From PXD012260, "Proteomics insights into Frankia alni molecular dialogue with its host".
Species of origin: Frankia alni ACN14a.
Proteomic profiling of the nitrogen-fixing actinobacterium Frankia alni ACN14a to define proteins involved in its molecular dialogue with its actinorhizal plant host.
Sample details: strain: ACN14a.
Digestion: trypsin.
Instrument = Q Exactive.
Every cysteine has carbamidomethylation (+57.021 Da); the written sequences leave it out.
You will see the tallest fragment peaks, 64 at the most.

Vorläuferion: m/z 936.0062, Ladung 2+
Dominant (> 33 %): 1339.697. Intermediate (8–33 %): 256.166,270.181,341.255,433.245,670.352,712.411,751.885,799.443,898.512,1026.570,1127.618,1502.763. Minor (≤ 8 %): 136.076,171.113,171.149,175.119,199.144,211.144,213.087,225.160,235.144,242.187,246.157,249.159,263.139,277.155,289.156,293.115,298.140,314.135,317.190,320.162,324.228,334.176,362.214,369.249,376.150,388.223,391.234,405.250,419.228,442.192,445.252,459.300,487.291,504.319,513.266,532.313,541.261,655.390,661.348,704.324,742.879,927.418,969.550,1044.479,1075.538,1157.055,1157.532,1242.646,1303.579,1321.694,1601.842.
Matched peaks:
1339.697 → y(14)
270.181 → b(3)
799.443 → y(8)
1502.763 → y(15)
1127.618 → y(12)
256.166 → int. GVV
1026.570 → y(11)
670.352 → y(14)++
341.255 → a(4)
751.885 → y(15)++
712.411 → y(7)
898.512 → y(9)
369.249 → b(4)
419.228 → int. GVVY
1242.646 → y(13)
504.319 → a(5)
136.076 → Y immonium
263.139 → int. VY
317.190 → y(3)
171.149 → int. VV-CO
969.550 → y(10)
171.113 → b(2)
199.144 → int. VV
235.144 → int. VY-CO
661.348 → y(14)-H2O++
175.119 → y(1)
655.390 → y(6)
541.261 → int. PDTGAV
442.192 → int. PDTGA
532.313 → b(5)
1321.694 → y(14)-H2O
314.135 → int. PDT
213.087 → int. PD
1601.842 → y(16)
211.144 → int. PL
445.252 → y(4)
742.879 → y(15)-H2O++
376.150 → int. YPD
242.187 → a(3)
246.157 → y(2)
Plausible peptides:
- IGVVYPDTGAVSGPLQAAR: 99%
Modifications: none; Chemical formula: C83H135N23O26; Theoretical neutral mass: 1869.9949 Da; Error: +1.6 ppm; Intensity explained: 81%; Bond coverage: 16 of 18; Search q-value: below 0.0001; Protein match: Leucine-binding protein domain-containing protein (FRAAL3800, Q0RJ69); Order not shown by the fragments: I1-G2, P14-L15